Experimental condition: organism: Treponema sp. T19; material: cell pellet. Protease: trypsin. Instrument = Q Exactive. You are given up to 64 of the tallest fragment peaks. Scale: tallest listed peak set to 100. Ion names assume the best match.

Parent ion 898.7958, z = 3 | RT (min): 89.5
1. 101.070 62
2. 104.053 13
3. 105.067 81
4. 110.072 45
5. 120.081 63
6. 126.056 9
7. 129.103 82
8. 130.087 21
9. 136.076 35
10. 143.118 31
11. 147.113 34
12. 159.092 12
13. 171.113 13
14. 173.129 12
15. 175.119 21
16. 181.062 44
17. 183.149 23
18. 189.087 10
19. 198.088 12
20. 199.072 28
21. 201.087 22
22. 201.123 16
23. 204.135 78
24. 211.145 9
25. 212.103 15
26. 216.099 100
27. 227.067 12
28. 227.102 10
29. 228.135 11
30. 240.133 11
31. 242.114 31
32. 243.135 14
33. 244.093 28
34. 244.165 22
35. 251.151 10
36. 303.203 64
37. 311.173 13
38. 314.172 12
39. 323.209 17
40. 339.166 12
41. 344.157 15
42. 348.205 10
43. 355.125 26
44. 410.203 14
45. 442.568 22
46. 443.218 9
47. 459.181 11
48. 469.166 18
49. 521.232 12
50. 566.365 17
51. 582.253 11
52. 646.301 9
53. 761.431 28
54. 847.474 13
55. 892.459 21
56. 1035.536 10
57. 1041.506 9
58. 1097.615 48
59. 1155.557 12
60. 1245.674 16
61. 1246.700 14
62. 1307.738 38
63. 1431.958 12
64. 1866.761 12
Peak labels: 216.099: b2, 129.103: y1-H2O, 204.135: y2, 303.203: y3, 101.070: Q immonium, 1097.615: y10, 110.072: H immonium, 147.113: y1, 199.072: b2-NH3, 130.087: y1-NH3, 344.157: b3, 847.474: y8, 104.053: M immonium, 314.172: internal-IAE, 198.088: b2-H2O, 459.181: b4, 228.135: internal-GGI, 348.205: internal-PIH, 443.218: internal-AEIE
First choice: SQQDQGGIAEIEMPIHISNVMIVGK
Estimated confidence: 0.90
Calculated mass: 2693.3517 Da
Error: +5.2 ppm
Matched intensity: 43%
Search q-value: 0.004
From protein: Large ribosomal subunit protein uL24 (rplX, A0AA87TFV0)
Order not fixed by the main ion series: S1-Q2, Q5-I15, H16-I17, S18-I22